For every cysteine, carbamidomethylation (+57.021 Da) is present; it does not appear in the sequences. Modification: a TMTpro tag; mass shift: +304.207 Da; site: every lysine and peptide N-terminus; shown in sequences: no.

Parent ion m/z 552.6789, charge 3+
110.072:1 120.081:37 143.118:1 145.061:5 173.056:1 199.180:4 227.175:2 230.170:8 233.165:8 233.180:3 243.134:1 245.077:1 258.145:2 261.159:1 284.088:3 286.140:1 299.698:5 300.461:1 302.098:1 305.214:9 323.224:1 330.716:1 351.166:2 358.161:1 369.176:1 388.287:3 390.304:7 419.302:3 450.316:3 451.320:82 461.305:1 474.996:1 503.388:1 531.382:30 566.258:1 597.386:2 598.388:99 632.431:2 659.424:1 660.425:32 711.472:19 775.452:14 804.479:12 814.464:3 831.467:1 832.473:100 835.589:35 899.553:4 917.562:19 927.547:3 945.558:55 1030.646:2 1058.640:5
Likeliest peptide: ILEN[+0.9840]GLLFK, probability 99%
Modified residues: deamidation on N4
Monoisotopic mass: 1655.0155 Da
Error: -0.4 ppm
Bonds covered: 7 of 8
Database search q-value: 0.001
From protein: Glycerol-3-phosphate dehydrogenase [NAD(+)] (LOC103053874, A0A9F2R8B7)
Measured neutral mass: 1655.015 Da
Stretches of unproven order: I1-L2
Interpreted peaks:
120.081: F immonium
145.061: int N[+0.9840]G-CO
173.056: int N[+0.9840]G
199.180: int LL-CO
227.175: int LL
233.165: int LF-CO
243.134: int LE
245.077: int EN[+0.9840]
261.159: int LF
284.088: int EN[+0.9840]G-H2O
286.140: int N[+0.9840]GL
299.698: y2^2
302.098: int EN[+0.9840]G
305.214: tag ion
358.161: int LEN[+0.9840]
390.304: a1
451.320: y1
503.388: a2
531.382: b2
598.388: y2
632.431: a3
660.425: b3
711.472: y3
775.452: b4
804.479: a5
814.464: b5-H2O
832.473: b5
917.562: a6
927.547: b6-H2O
945.558: b6
1030.646: a7
1058.640: b7

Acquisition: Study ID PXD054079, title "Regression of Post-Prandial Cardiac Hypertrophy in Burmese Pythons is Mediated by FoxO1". Origin (species): Python bivittatus. Recorded for this sample: material: heart ventricle tissue; mixed: pooled feeding timepoints (TMT multiplex). The proteins were cleaved with trypsin. Mass spectrometer used: Q Exactive HF-X. Fragment m/z values are singly charged equivalents where a charge could be assigned, and as recorded otherwise.